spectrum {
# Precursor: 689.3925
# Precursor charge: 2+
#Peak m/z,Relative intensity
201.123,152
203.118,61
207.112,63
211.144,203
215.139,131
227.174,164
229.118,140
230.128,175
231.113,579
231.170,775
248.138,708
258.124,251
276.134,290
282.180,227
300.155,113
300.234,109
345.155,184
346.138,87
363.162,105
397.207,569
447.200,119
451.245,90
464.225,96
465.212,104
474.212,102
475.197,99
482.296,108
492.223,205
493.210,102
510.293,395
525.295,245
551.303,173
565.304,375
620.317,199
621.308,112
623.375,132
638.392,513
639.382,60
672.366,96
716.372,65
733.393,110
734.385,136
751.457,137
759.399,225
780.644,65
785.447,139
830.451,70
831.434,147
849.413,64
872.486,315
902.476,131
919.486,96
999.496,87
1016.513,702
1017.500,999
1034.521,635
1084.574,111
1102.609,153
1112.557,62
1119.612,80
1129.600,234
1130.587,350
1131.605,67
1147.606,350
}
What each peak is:
231.17 → y2 +LV
276.13 → b2 +QF
363.16 → b3 +S
919.49 → b8
1034.52 → b9 +D
1147.61 → b10 +L
258.12 → b2-H2O
345.16 → b3-H2O
346.14 → b3-NH3
492.22 → b4-H2O
493.21 → b4-NH3
620.32 → b5-H2O
621.31 → b5-NH3
830.45 → b7-H2O
831.43 → b7-NH3
902.48 → b8-NH3
451.25 → b8-H2O²⁺
1016.51 → b9-H2O
1017.50 → b9-NH3
1129.60 → b10-H2O
1130.59 → b10-NH3
565.30 → b10-H2O²⁺
248.14 → a2
1119.61 → a10
201.12 → internal DL-CO
211.14 → internal PL
227.17 → internal LL
229.12 → internal DL
282.18 → internal PLA
300.16 → internal LAD
397.21 → internal PLAD
623.38 → internal PLADLL
First choice: QFSFKPLADLLV (90%)
Modified residues: none | Formula: C67H104N14O17 | Error: +0.0 ppm | Cleavages seen: 5 of 11 | Residues whose order the peaks leave open: Q1-F2, F4-A8, L11-V12

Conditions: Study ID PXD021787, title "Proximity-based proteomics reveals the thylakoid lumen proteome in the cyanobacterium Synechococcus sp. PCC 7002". Organisms in this study: Synechococcus sp. and Picosynechococcus sp. PCC 7002. Conditions of this sample: strain: PCC 7002; material: cells; medium: A+ medium, 37 °C, continuous light; treatment: biotin-phenol 2.5 mM 30 min then H2O2 10 mM 1 min (APEX2 labelling); extract: streptavidin enrichment of biotinylated proteins, on-bead trypsin digest. Digested with trypsin. Instrument = Q Exactive HF-X. Note that fragments of known charge are reported as if singly charged.